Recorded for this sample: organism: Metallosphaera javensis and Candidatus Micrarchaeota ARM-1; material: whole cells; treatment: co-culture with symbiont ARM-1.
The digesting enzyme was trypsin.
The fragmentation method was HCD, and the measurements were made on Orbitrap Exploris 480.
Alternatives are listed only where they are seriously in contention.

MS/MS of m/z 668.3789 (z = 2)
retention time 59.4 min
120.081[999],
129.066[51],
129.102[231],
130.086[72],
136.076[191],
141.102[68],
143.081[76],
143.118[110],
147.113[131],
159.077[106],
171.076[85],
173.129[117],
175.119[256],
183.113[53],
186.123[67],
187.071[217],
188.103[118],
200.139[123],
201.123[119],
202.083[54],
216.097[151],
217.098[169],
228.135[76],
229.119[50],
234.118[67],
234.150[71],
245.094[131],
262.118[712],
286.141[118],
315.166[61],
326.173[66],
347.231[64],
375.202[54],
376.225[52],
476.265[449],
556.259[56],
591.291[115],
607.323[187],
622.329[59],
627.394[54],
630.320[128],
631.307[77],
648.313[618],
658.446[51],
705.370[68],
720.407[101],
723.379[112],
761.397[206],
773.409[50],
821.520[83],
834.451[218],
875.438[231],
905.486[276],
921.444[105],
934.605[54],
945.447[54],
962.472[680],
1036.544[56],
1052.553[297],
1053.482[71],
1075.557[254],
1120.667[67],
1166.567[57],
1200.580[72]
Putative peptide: NTGELYVLVISK (confidence 90%)
Modifications: none
Formula: C61H102N14O19
Theoretical neutral mass: 1334.7446 Da
Explained intensity: 12%
Bonds covered: 6 of 11
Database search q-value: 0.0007
Neutral mass: 1334.743 Da
Marked peaks: y1-H2O = 129.102 | y1-NH3 = 130.086 | Imm-Y = 136.076 | y1 = 147.113 | a2 = 188.103 | b2 = 216.097 | y3 = 347.231 | y6 = 658.446 | y7 = 821.520 | y8 = 934.605 | y10 = 1120.667